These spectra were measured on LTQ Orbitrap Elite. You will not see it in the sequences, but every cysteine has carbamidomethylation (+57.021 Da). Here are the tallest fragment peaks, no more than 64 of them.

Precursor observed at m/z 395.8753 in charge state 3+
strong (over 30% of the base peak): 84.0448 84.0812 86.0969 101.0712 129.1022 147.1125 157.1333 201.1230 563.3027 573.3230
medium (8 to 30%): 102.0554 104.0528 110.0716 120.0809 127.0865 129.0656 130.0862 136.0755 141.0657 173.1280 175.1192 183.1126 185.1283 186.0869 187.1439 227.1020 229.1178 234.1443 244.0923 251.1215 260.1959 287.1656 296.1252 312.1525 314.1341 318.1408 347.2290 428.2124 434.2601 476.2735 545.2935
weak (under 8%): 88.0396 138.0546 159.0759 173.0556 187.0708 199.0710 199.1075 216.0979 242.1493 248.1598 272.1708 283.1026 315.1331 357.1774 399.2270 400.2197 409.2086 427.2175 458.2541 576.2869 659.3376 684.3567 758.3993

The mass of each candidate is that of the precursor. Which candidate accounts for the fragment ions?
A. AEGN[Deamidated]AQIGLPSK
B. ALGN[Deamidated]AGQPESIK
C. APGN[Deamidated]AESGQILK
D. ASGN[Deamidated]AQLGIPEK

B - ALGN[Deamidated]AGQPESIK. How many b and y ions does each candidate match? 2 for A, 11 for B, 3 for C and 4 for D.

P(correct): 98%
Annotated peaks: [(147.1125, "y1"), (260.1959, "y2"), (347.2290, "y3"), (476.2735, "y4"), (573.3230, "y5"), (287.1656, "y5++"), (758.3993, "y7"), (185.1283, "b2"), (242.1493, "b3"), (357.1774, "b4"), (428.2124, "b5"), (129.1022, "y1-H2O"), (130.0862, "y1-NH3"), (458.2541, "y4-H2O"), (684.3567, "y6-NH3"), (157.1333, "a2"), (400.2197, "a5"), (244.0923, "int. GN[Deamidated]A"), (296.1252, "int. PES-H2O"), (314.1341, "int. PES"), (427.2175, "int. PESI"), (84.0448, "imm. E-H2O"), (84.0812, "imm. K-NH3"), (86.0969, "imm. L/I"), (101.0712, "imm. Q"), (102.0554, "imm. E"), (315.1331, "int. PES isotope")]